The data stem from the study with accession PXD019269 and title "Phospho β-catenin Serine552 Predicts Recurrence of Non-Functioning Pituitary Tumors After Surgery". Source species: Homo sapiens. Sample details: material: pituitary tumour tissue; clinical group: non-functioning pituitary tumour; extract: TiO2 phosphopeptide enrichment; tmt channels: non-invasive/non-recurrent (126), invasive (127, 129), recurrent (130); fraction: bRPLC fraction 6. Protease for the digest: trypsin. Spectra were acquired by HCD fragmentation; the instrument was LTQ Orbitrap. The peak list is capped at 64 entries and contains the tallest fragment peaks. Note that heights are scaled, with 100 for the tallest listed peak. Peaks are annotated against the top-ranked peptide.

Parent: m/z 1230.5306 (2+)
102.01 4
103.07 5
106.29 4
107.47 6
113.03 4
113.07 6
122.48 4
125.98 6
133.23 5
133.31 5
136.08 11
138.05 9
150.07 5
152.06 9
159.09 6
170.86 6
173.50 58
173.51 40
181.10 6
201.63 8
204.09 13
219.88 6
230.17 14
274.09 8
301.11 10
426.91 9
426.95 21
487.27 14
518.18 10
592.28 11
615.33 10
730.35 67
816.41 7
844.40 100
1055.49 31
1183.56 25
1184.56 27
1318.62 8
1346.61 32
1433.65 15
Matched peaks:
- b3, 487.27
- b4, 615.33
- b5, 730.35
- b6, 844.40
- b8, 1055.49
- b9, 1183.56
- b10, 1346.61
- b11, 1433.65
- a6, 816.41
- a10, 1318.62
- internal-GEN, 301.11
- immonium Y, 136.08
- immonium W, 159.09
- tag ion, 230.17
- b9 13C, 1184.56
Matches: {"[+229.1629]-GAEQDNPNQYSWGENYAGSSG": "90%"}
Modified residues: a TMT 6/10/11-plex tag on the N-terminus
Formula: C101[13C]4H147N28[15N]O40
Precursor mass error: +0.1 ppm
Neutral mass: 2459.047 Da
Termini: one end was not made by the enzyme
Residues the ladder does not order: G1-E3, P7-N8, W12-G21